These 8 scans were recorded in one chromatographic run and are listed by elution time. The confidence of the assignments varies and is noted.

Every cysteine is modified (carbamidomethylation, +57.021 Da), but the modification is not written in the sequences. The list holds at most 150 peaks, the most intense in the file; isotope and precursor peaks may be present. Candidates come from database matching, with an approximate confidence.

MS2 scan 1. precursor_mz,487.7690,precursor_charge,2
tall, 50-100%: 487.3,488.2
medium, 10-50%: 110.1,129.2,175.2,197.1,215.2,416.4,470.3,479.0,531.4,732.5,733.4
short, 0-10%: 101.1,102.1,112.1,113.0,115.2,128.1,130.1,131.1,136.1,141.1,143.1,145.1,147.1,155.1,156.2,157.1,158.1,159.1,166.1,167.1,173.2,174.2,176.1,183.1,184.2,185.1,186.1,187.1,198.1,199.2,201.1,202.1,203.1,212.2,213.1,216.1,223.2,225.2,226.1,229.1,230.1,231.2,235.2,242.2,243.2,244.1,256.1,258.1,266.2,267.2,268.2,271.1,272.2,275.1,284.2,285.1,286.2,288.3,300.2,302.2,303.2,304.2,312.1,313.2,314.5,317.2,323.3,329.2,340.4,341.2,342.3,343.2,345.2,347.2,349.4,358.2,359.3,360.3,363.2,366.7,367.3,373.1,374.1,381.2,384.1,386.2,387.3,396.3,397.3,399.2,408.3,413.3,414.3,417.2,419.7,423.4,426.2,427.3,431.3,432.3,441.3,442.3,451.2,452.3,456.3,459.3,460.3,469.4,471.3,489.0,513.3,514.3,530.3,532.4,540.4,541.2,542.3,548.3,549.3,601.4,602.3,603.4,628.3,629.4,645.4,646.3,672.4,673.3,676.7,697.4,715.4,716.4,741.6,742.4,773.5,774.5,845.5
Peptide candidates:
1) ELSNDIKR - 0.99
Calculated mass: 973.5193 Da; Residues the ladder does not order: none
Ions assigned:
* 175.2 = y1 +R
* 303.2 = y2 +K
* 416.4 = y3 +I
* 531.4 = y4 +D
* 266.2 = y4++
* 645.4 = y5 +N
* 323.3 = y5++
* 732.5 = y6 +S
* 845.5 = y7 +L
* 423.4 = y7++
* 243.2 = b2 +EL
* 672.4 = b6
* 157.1 = y1-H2O
* 158.1 = y1-NH3
* 286.2 = y2-NH3
* 513.3 = y4-H2O
* 628.3 = y5-NH3
* 715.4 = y6-NH3
* 225.2 = b2-H2O
* 312.1 = b3-H2O
* 426.2 = b4-H2O
* 102.1 = a1
* 215.2 = a2
* 302.2 = a3
* 479.0 = p-H2O++
* 417.2 = y3 isotope
* 532.4 = y4 isotope
* 629.4 = y5-NH3 isotope
* 646.3 = y5 isotope
* 673.3 = b6 isotope
* 716.4 = y6-NH3 isotope
* 733.4 = y6 isotope

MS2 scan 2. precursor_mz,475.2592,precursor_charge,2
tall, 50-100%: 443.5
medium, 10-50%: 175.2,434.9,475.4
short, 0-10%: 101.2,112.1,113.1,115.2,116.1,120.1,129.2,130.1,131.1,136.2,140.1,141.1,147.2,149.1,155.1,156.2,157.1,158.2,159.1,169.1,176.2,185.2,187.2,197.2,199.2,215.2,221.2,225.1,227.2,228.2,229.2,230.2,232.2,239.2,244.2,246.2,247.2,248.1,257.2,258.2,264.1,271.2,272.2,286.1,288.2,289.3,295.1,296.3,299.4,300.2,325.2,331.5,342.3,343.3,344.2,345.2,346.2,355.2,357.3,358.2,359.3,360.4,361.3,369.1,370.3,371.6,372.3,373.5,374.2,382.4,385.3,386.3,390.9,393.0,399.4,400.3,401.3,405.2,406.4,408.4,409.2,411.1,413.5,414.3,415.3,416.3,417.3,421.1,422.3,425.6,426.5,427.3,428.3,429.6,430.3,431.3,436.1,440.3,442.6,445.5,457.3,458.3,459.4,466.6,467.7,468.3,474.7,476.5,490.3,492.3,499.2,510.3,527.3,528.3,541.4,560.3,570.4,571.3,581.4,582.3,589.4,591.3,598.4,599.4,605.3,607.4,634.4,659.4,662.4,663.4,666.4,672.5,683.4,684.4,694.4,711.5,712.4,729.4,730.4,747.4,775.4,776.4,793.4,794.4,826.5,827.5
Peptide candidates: none found

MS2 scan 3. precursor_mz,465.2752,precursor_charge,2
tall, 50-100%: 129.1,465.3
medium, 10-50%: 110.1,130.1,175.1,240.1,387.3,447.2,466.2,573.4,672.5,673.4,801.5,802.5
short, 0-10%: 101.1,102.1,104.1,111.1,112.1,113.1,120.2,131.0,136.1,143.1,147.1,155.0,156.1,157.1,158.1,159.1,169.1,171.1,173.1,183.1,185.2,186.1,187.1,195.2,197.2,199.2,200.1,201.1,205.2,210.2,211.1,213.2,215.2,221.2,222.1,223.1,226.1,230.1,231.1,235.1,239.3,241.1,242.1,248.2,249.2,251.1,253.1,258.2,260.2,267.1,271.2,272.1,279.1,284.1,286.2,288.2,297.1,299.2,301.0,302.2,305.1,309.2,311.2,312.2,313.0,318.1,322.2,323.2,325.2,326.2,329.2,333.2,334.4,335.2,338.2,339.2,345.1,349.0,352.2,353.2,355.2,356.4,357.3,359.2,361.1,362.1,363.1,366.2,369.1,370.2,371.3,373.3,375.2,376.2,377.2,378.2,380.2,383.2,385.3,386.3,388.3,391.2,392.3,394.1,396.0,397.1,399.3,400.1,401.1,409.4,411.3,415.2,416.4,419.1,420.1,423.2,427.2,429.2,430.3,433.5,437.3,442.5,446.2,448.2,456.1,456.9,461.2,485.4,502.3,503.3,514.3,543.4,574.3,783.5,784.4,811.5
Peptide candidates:
1) KEVADVLR - 0.99
Calculated mass: 928.5342 Da; Residues the ladder does not order: none
Ions assigned:
* 175.1 = y1 +R
* 288.2 = y2 +L
* 387.3 = y3 +V
* 502.3 = y4 +D
* 573.4 = y5 +A
* 672.5 = y6 +V
* 801.5 = y7 +E
* 258.2 = b2 +KE
* 357.3 = b3 +V
* 543.4 = b5 +AD
* 158.1 = y1-NH3
* 271.2 = y2-NH3
* 783.5 = y7-H2O
* 240.1 = b2-H2O
* 339.2 = b3-H2O
* 411.3 = b4-NH3
* 101.1 = a1
* 388.3 = y3 isotope
* 503.3 = y4 isotope
* 574.3 = y5 isotope
* 673.4 = y6 isotope
* 802.5 = y7 isotope

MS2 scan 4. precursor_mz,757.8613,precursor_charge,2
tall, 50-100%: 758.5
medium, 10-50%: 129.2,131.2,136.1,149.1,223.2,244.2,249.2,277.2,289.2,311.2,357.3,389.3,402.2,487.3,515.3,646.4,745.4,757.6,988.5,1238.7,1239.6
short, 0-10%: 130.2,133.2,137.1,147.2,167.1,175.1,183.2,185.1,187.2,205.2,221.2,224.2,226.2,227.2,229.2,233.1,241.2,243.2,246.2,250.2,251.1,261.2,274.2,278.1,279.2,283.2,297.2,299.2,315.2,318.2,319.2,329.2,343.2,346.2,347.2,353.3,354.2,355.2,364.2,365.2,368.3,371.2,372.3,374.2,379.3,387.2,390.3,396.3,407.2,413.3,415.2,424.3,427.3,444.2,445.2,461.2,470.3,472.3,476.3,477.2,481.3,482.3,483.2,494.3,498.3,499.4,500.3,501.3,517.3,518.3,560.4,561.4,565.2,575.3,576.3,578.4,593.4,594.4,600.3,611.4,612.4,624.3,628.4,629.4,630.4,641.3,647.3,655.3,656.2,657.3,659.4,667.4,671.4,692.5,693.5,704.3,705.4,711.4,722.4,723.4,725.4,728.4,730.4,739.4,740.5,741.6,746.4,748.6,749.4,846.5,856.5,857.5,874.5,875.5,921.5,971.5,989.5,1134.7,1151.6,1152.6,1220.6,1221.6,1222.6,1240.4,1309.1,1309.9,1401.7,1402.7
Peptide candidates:
1) IYSYNEVEQAGNK - 0.99
Calculated mass: 1513.7049 Da; Residues the ladder does not order: none
Ions assigned:
* 147.2 = y1 +K
* 261.2 = y2 +N
* 318.2 = y3 +G
* 389.3 = y4 +A
* 517.3 = y5 +Q
* 646.4 = y6 +E
* 745.4 = y7 +V
* 874.5 = y8 +E
* 988.5 = y9 +N
* 1151.6 = y10 +Y
* 1238.7 = y11 +S
* 1401.7 = y12 +Y
* 277.2 = b2 +IY
* 364.2 = b3 +S
* 641.3 = b5 +YN
* 129.2 = y1-H2O
* 243.2 = y2-H2O
* 244.2 = y2-NH3
* 371.2 = y4-H2O
* 500.3 = y5-NH3
* 628.4 = y6-H2O
* 728.4 = y7-NH3
* 856.5 = y8-H2O
* 971.5 = y9-NH3
* 1220.6 = y11-H2O
* 1221.6 = y11-NH3
* 346.2 = b3-H2O
* 624.3 = b5-NH3
* 249.2 = a2
* 136.1 = immonium Y
* 390.3 = y4 isotope
* 501.3 = y5-NH3 isotope
* 518.3 = y5 isotope
* 647.3 = y6 isotope
* 746.4 = y7 isotope
* 875.5 = y8 isotope
* 989.5 = y9 isotope
* 1152.6 = y10 isotope
* 1222.6 = y11-NH3 isotope
* 1239.6 = y11 isotope
* 1402.7 = y12 isotope

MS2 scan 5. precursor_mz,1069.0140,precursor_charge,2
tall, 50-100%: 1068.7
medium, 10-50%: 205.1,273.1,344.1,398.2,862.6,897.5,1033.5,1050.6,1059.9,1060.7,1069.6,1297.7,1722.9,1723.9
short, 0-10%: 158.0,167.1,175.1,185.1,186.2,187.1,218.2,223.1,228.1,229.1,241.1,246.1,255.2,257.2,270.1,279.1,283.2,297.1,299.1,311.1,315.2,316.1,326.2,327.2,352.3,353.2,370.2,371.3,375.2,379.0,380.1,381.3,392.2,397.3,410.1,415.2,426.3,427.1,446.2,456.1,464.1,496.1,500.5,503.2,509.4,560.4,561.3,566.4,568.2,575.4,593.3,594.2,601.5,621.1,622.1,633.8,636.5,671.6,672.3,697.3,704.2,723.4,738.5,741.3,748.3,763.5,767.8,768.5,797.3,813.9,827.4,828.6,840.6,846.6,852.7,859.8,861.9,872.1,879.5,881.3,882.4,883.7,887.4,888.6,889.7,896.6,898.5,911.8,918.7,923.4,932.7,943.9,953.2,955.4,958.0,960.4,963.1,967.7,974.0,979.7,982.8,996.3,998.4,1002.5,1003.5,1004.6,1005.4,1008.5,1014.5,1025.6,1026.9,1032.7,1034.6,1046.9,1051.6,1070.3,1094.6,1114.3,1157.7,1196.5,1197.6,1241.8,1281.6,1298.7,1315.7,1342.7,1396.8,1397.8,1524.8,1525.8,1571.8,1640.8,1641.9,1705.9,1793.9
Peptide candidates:
1) SANAAPTQVTYHQAMNAYAK - 0.99
Calculated mass: 2136.0058 Da; Residues the ladder does not order: A2-N3, P6-T7, N16-Y18, A19-K20
Ions assigned:
* 218.2 = y2 +AK
* 566.4 = y5 +NAY
* 697.3 = y6 +M
* 768.5 = y7 +A
* 896.6 = y8 +Q
* 1033.5 = y9 +H
* 1196.5 = y10 +Y
* 1297.7 = y11 +T
* 1396.8 = y12 +V
* 1524.8 = y13 +Q
* 1722.9 = y15 +PT
* 861.9 = y15++
* 1793.9 = y16 +A
* 897.5 = y16++
* 1025.6 = y19++ +ANA
* 273.1 = b3 +SAN
* 344.1 = b4 +A
* 415.2 = b5 +A
* 741.3 = b8 +PTQ
* 840.6 = b9 +V
* 1241.8 = b12 +TYH
* 1571.8 = b15 +QAM
* 255.2 = b3-H2O
* 326.2 = b4-H2O
* 327.2 = b4-NH3
* 397.3 = b5-H2O
* 398.2 = b5-NH3
* 723.4 = b8-H2O
* 1059.9 = p-H2O++
* 1034.6 = y9 isotope
* 1197.6 = y10 isotope
* 1298.7 = y11 isotope
* 1397.8 = y12 isotope
* 1525.8 = y13 isotope
* 1723.9 = y15 isotope

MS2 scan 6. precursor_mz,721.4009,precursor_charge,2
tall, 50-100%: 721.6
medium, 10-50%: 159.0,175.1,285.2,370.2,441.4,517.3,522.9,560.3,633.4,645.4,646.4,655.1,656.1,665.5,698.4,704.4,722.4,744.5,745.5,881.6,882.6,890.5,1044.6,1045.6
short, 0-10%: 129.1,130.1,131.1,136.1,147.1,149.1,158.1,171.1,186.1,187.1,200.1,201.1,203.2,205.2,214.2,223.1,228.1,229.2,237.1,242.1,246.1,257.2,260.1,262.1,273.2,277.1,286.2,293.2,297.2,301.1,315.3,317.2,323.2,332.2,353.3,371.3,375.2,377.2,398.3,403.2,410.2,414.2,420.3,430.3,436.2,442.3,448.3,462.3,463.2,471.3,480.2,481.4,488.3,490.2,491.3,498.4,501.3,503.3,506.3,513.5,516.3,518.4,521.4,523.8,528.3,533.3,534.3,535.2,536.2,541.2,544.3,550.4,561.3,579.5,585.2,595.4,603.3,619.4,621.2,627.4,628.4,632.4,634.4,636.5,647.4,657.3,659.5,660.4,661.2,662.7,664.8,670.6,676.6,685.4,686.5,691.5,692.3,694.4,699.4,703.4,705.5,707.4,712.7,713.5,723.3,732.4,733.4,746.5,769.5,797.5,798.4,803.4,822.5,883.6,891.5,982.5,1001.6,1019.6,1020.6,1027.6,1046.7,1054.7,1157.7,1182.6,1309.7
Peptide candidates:
1) LGNIYHVQSLAAR - 0.99
Calculated mass: 1440.7837 Da; Residues the ladder does not order: L1-G2
Ions assigned:
* 175.1 = y1 +R
* 246.1 = y2 +A
* 317.2 = y3 +A
* 430.3 = y4 +L
* 517.3 = y5 +S
* 645.4 = y6 +Q
* 323.2 = y6++
* 744.5 = y7 +V
* 881.6 = y8 +H
* 441.4 = y8++
* 1044.6 = y9 +Y
* 522.9 = y9++
* 1157.7 = y10 +I
* 579.5 = y10++
* 636.5 = y11++ +N
* 171.1 = b2 +LG
* 285.2 = b3 +N
* 398.3 = b4 +I
* 561.3 = b5 +Y
* 698.4 = b6 +H
* 797.5 = b7 +V
* 158.1 = y1-NH3
* 628.4 = y6-NH3
* 1027.6 = y9-NH3
* 544.3 = b5-NH3
* 257.2 = a3
* 370.2 = a4
* 533.3 = a5
* 769.5 = a7
* 712.7 = p-H2O++
* 136.1 = immonium Y
* 518.4 = y5 isotope
* 646.4 = y6 isotope
* 699.4 = b6 isotope
* 745.5 = y7 isotope
* 798.4 = b7 isotope
* 882.6 = y8 isotope
* 1045.6 = y9 isotope

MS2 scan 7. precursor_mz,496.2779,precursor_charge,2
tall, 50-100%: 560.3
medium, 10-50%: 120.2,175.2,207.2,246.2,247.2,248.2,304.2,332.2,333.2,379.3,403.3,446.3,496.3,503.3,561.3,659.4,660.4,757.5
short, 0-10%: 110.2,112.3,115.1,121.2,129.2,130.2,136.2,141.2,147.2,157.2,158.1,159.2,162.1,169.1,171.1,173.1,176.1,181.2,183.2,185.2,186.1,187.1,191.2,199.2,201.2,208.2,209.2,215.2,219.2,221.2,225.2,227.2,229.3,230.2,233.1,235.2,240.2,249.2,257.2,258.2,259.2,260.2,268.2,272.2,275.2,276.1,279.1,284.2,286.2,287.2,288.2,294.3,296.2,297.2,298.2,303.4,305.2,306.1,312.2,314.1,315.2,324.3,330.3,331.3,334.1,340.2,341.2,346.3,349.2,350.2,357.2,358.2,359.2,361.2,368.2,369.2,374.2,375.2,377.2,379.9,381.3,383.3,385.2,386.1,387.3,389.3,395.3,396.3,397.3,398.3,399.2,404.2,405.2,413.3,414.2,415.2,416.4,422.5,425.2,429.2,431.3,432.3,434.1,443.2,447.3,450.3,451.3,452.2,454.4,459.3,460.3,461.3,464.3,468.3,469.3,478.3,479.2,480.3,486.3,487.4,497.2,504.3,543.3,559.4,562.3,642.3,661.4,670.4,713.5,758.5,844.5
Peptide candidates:
1) FSPTLLGEK - 0.99
Calculated mass: 990.5386 Da; Residues the ladder does not order: none
Ions assigned:
* 147.2 = y1 +K
* 276.1 = y2 +E
* 333.2 = y3 +G
* 446.3 = y4 +L
* 559.4 = y5 +L
* 660.4 = y6 +T
* 757.5 = y7 +P
* 379.3 = y7++
* 844.5 = y8 +S
* 235.2 = b2 +FS
* 332.2 = b3 +P
* 659.4 = b6 +TLL
* 258.2 = y2-H2O
* 259.2 = y2-NH3
* 415.2 = b4-H2O
* 207.2 = a2
* 304.2 = a3
* 447.3 = y4 isotope
* 661.4 = y6 isotope
* 758.5 = y7 isotope

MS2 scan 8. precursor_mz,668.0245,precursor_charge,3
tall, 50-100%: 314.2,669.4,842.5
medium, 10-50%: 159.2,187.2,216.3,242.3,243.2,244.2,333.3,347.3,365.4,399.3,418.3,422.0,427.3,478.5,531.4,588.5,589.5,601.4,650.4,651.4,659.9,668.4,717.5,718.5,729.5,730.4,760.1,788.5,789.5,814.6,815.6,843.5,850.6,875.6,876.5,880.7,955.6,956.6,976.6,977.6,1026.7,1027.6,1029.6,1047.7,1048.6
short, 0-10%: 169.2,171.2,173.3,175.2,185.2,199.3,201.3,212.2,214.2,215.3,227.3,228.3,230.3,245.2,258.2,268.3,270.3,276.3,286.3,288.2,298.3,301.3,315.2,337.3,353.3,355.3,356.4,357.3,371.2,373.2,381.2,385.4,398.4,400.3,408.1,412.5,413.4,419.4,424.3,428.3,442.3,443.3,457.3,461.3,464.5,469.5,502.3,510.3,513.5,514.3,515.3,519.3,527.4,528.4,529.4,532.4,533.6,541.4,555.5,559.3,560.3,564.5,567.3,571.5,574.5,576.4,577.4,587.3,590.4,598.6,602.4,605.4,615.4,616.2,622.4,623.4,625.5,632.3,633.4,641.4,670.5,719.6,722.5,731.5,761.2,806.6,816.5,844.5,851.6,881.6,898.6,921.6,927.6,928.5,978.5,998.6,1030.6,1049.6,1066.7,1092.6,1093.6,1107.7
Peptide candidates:
1) TRDEVQLLATSAEGLAATR - 0.99
Calculated mass: 2001.0491 Da; Residues the ladder does not order: T1-D3
Ions assigned:
* 175.2 = y1 +R
* 276.3 = y2 +T
* 347.3 = y3 +A
* 418.3 = y4 +A
* 531.4 = y5 +L
* 588.5 = y6 +G
* 717.5 = y7 +E
* 788.5 = y8 +A
* 875.6 = y9 +S
* 976.6 = y10 +T
* 1047.7 = y11 +A
* 815.6 = y16++
* 373.2 = b3 +TRD
* 502.3 = b4 +E
* 601.4 = b5 +V
* 729.5 = b6 +Q
* 365.4 = b6++
* 842.5 = b7 +L
* 422.0 = b7++
* 955.6 = b8 +L
* 478.5 = b8++
* 1026.7 = b9 +A
* 564.5 = b10++ +T
* 355.3 = b3-H2O
* 230.3 = a2
* 419.4 = y4 isotope
* 532.4 = y5 isotope
* 589.5 = y6 isotope
* 602.4 = b5 isotope
* 718.5 = y7 isotope
* 730.4 = b6 isotope
* 789.5 = y8 isotope
* 843.5 = b7 isotope
* 876.5 = y9 isotope
* 956.6 = b8 isotope
* 977.6 = y10 isotope
* 1027.6 = b9 isotope
* 1048.6 = y11 isotope

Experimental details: The sample was taken from Trypanosoma brucei. Conditions of this sample: strain: procyclic form 29-13; material: mitochondrial extract; extract: streptavidin pulldown of biotinylated proteins; genotype: RESC6-TurboID, RESC14 RNAi. The enzyme used for digestion was trypsin. Mass spectrometer Orbitrap Fusion Lumos, fragmentation HCD. MS2 resolution: low (0.5 m/z tolerance).